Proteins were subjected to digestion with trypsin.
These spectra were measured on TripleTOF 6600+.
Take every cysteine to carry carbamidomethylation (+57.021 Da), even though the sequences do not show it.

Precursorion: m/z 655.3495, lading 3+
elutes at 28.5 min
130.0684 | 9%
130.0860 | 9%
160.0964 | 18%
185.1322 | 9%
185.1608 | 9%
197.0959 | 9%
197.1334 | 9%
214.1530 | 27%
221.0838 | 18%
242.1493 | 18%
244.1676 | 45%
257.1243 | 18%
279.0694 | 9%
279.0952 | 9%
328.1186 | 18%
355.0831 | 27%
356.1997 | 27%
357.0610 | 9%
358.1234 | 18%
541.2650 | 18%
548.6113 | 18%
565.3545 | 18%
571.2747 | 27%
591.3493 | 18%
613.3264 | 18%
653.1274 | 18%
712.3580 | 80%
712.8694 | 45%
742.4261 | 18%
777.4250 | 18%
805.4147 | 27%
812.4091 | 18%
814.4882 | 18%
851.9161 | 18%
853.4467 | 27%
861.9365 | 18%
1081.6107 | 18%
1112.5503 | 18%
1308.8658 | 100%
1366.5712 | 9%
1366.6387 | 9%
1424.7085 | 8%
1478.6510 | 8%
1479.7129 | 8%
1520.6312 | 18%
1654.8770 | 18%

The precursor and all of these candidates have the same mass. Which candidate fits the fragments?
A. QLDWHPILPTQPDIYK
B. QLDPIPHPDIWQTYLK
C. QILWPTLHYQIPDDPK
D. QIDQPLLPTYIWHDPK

QILWPTLHYQIPDDPK (C). The b and y ion matches total 3 for A, 2 for B, 9 for C and 3 for D.

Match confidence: near certain
Assigned peaks: 244.1676 -> y2 +PK, 571.2747 -> y5 +PDD, 812.4091 -> y7 +QI, 1112.5503 -> y9 +HY, 613.3264 -> y10^2+ +L, 712.3580 -> y12^2+ +PT, 805.4147 -> y13^2+ +W, 861.9365 -> y14^2+ +L, 242.1493 -> b2 +QI, 130.0860 -> y1-NH3, 853.4467 -> y14-NH3^2+, 851.9161 -> b14-H2O^2+, 214.1530 -> a2